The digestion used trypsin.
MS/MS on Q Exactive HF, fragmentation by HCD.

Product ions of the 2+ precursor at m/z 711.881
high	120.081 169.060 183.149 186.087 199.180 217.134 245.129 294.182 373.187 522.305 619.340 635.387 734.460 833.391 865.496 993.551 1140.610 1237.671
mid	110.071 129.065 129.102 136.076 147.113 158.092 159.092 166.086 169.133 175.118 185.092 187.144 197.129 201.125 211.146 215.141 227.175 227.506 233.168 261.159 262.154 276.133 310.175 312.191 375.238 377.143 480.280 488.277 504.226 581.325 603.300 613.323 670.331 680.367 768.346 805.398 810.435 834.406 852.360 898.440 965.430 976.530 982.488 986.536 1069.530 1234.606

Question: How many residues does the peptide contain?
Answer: Peptide length = 12 residues.

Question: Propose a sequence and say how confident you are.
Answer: GQPFQMVLFLSR 0.99

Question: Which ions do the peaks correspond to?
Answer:
y1+	175.12
y2+	262.15
y3+	375.24
y4+	522.31
y5+	635.39
y6+	734.46
y7+	865.50
y8+	993.55
y9+	1140.61
y10+	1237.67
y10++	619.34
b2+	186.09
y2-NH3+	245.13
y8-NH3+	976.53
y8-H2O++	488.28
b2-NH3+	169.06
a2+	158.09
int LS	201.13
int LF	261.16
int FQ	276.13
int QPF	373.19
int PFQM	504.23
imm F	120.08